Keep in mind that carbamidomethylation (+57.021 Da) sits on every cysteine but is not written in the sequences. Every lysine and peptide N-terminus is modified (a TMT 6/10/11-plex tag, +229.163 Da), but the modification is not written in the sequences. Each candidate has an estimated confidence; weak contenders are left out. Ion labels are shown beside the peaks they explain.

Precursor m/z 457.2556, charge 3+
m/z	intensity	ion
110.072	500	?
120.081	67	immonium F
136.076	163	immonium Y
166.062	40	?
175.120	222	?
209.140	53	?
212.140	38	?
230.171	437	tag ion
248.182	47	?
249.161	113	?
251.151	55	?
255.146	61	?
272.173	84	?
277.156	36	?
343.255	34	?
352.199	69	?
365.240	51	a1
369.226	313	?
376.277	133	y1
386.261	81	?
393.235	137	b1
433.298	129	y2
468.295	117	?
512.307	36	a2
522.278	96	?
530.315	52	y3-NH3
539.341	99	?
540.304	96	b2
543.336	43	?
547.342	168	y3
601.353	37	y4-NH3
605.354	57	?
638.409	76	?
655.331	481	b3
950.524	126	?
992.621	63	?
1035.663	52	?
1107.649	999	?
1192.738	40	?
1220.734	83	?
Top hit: YFDPANGK (prob. 99%)
Modified residues: only the fixed ones; Monoisotopic mass: 1368.7443 Da; Error: +0.5 ppm; Matched intensity: 36%; Bonds covered: 6 of 7; Source protein: Elongation factor 2 (EEF2, P13639); Residues: 265-272; Species: Homo sapiens

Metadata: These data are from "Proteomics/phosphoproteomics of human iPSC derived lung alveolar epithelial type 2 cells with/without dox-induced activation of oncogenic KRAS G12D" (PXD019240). Sample from Homo sapiens. Proteins were cut into peptides with trypsin. Recorded on Q Exactive HF-X. Fragment m/z values are singly charged equivalents where a charge could be assigned, and as recorded otherwise.